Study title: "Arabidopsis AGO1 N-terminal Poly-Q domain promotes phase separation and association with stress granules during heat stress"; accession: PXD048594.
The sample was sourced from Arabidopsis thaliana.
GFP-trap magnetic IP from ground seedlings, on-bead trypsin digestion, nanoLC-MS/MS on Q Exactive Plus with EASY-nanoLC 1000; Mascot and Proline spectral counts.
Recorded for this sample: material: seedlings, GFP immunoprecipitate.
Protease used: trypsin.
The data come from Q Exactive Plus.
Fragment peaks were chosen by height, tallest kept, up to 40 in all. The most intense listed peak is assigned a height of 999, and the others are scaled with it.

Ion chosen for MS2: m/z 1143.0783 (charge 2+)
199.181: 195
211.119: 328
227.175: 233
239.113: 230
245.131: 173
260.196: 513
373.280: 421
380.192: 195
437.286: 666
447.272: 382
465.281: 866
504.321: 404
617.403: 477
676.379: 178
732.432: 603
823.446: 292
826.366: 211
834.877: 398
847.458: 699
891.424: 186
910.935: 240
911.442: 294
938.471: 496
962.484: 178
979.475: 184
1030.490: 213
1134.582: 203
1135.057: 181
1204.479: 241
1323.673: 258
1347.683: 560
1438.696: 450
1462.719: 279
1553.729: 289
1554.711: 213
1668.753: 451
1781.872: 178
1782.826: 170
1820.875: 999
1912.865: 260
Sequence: VEESSMPVLHTLDIRDC(+57.02)RK
Confidence: 0.60
Next best: something unlisted (0.40)
Peak assignments: 847.458 is y_6 | 962.484 is y_7 | 1323.673 is b_12 | 1438.696 is b_13